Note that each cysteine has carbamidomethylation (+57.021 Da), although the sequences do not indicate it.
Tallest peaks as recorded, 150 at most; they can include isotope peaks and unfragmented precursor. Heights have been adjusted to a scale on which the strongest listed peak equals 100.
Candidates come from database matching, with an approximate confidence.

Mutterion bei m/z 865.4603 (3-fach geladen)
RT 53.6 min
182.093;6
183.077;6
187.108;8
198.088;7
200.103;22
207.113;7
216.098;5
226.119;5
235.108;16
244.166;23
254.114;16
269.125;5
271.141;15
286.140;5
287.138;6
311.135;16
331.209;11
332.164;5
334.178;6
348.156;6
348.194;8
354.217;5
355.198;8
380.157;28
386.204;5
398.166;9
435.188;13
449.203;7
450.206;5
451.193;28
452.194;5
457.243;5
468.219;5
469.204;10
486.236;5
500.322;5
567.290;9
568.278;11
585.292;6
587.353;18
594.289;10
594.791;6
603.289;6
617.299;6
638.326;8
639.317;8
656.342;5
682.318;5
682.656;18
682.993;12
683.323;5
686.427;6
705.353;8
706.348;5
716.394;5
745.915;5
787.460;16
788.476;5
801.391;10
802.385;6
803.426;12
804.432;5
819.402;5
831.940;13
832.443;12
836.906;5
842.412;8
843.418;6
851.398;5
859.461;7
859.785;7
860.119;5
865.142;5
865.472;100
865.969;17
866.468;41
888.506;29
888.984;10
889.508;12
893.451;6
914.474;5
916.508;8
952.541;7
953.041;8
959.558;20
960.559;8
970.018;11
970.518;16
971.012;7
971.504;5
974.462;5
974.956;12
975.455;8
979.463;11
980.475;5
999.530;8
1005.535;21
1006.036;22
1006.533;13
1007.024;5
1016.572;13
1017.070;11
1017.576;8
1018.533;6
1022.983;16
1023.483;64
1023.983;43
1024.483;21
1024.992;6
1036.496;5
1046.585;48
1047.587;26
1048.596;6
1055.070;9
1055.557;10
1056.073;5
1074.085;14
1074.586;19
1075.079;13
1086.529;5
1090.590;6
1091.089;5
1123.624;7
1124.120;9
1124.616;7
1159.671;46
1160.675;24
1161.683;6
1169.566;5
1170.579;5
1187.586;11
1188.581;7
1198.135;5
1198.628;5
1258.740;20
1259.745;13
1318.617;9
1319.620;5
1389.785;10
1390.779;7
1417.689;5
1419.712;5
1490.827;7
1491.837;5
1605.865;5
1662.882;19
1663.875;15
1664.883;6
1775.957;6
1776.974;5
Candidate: QAAGSAVAYLGDTMVLSATTVSKQPK
Match probability: 90%
Intensity explained: 53%
Cleavages seen: 21 of 25
From protein: Polyribonucleotide nucleotidyltransferase (pnp, Q0RDT1)
Location: 31-56
Residues whose order the peaks leave open: Q1-A2, G4-S5, K23-Q24, P25-K26
Labelled peaks: 182.09 b2-18, 183.08 b2-17, 187.11 int(VS), 198.09 int(AGS-18), 200.10 b2, 207.11 int(AY-28), 216.10 int(AGS), 226.12 int(QP), 235.11 int(AY), 244.17 y2, 254.11 b3-17, 271.14 b3, 286.14 int(LGD), 287.14 int(AAGS), 311.14 b4-17, 332.16 int(TMV), 334.18 int(VAY), 348.19 int(AYL), 354.22 y3-18, 355.20 y3-17, 398.17 b5-17, 449.20 int(YLGD), 468.22 b6-18, 469.20 b6-17, 486.24 b6, 500.32 y4, 567.29 b7-18, 568.28 b7-17, 585.29 b7, 587.35 y5, 638.33 b8-18, 639.32 b8-17, 656.34 b8, 686.43 y6, 745.92 y14^2+, 787.46 y7, 801.39 b9-18, 803.43 y15^2+, 819.40 b9, 831.94 y16^2+, 832.44 y16^2+ 13C, 859.46 precursor-18^3+, 888.51 y8, 889.51 y8 13C, 914.47 b10-18, 959.56 y9, 960.56 y9 13C, 970.02 y18^2+, 970.52 y18^2+ 13C, 971.01 y18^2+ 13C2, 1005.54 y19^2+, 1006.04 y19^2+ 13C, 1006.53 y19^2+ 13C2, 1046.59 y10, 1047.59 y10 13C, 1048.60 y10 13C2, 1055.07 y20^2+, 1086.53 b12-18, 1090.59 y21^2+, 1091.09 y21^2+ 13C, 1159.67 y11, 1160.68 y11 13C, 1161.68 y11 13C2, 1187.59 b13-18, 1188.58 b13-18 13C, 1198.14 y24^2+, 1198.63 y24^2+ 13C, 1258.74 y12, 1259.75 y12 13C, 1318.62 b14-18, 1319.62 b14-18 13C, 1389.79 y13, 1390.78 y13 13C, 1417.69 b15-18, 1490.83 y14, 1491.84 y14 13C, 1605.87 y15, 1662.88 y16, 1663.88 y16 13C, 1664.88 y16 13C2, 1775.96 y17, 1776.97 y17 13C

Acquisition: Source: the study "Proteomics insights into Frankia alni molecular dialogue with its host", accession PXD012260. Organism(s): Frankia alni ACN14a. Conditions of this sample: strain: ACN14a. Protease: trypsin. Note that the instrument was Q Exactive.